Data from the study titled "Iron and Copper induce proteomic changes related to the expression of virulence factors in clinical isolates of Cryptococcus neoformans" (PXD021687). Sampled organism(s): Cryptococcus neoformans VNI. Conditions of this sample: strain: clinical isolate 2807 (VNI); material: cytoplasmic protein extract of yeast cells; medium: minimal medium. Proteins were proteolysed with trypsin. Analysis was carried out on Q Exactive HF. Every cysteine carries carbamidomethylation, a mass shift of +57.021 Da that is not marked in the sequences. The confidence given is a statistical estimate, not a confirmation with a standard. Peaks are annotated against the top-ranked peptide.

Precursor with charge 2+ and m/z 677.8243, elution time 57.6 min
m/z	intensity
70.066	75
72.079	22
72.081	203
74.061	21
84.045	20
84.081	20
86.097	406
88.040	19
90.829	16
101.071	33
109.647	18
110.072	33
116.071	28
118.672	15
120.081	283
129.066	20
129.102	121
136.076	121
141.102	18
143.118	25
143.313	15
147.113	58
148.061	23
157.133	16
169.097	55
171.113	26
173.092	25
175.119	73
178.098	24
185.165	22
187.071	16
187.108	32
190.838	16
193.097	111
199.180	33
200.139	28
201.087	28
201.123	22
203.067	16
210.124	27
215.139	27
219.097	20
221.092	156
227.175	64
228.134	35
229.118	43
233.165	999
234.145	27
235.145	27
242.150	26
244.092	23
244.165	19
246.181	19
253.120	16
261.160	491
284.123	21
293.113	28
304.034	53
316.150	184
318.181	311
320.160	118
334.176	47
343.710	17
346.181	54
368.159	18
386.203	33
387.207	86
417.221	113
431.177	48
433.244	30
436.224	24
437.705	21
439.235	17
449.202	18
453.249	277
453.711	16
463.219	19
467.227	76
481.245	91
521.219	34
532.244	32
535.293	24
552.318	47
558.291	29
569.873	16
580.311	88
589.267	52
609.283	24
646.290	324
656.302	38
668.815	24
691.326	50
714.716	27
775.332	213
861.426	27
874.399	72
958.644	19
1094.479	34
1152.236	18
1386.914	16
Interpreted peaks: Imm-V = 72.081, Imm-E-H2O = 84.045, Imm-L/I = 86.097, Imm-D = 88.040, internal AG-CO = 101.071, Imm-F = 120.081, internal AG = 129.066, Imm-Y = 136.076, internal IG-CO = 143.118, internal IG = 171.113, y1 = 175.119, internal EG = 187.071, internal GY-CO = 193.097, internal VE-CO = 201.123, internal GY = 221.092, internal VE = 229.118, a2 = 233.165, internal EGG = 244.092, b2 = 261.160, b3 = 318.181, internal GYV = 320.160, internal IGY = 334.176, y3 = 346.181, y4 = 417.221, internal IGYV = 433.244, y9++ = 437.705, internal GYVE = 449.202, a4 = 453.249, b4 = 481.245, y5 = 532.244, a5 = 552.318, b5 = 580.311, y6 = 589.267, y7 = 646.290, prec-H2O++ = 668.815, y8 = 775.332, y9 = 874.399, y11 = 1094.479
First choice: FIGYVEGGDAGNR (confident)
Modified residues: none; Monoisotopic mass: 1353.6313 Da; Mass error: +2.0 ppm; Bond coverage: 10 of 12; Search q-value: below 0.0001; From protein: Large subunit ribosomal protein L7e (CNAG_00656, J9VM66); Residues: 226-238; Taxon: Cryptococcus neoformans; Observed mass: 1353.634 Da; Order not shown by the fragments: F1-I2, G11-N12